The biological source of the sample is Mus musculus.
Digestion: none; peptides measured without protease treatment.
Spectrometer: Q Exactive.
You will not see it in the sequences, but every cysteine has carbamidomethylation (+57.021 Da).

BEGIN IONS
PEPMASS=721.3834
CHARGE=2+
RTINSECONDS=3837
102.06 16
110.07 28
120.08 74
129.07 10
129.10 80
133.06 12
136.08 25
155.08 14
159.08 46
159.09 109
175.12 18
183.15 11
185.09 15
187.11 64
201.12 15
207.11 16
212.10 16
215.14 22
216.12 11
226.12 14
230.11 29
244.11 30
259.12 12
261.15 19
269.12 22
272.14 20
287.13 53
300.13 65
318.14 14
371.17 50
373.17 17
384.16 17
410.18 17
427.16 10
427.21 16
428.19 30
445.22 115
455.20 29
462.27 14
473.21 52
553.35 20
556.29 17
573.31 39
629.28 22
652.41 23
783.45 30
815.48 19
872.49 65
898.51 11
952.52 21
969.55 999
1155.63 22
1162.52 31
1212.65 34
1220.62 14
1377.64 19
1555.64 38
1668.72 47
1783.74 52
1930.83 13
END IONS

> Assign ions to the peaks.
129.07 (int AG) | 136.08 (imm. Y) | 155.08 (int PG) | 159.08 (b2) | 159.09 (imm. W) | 187.11 (y2) | 212.10 (b3-H2O) | 230.11 (b3) | 244.11 (int GW) | 269.12 (b4-H2O) | 287.13 (b4) | 318.14 (int PGY) | 445.22 (a5) | 455.20 (b5-H2O) | 473.21 (b5) | 553.35 (y5) | 573.31 (int PGYVR) | 652.41 (y6) | 815.48 (y7) | 872.49 (y8) | 952.52 (y9-NH3) | 969.55 (y9) | 1155.63 (y10) | 1212.65 (y11)

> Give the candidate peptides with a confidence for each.
SAAGWPGYVRPLPA [high]

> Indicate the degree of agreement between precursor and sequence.
Error in ppm: +0.6 (calculated m/z 721.3830).

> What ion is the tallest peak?
m/z 969.55 is assigned as y9, that is, the last 9 residues (PGYVRPLPA), charge 1+.

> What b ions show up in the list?
b2, b3, b4 and b5.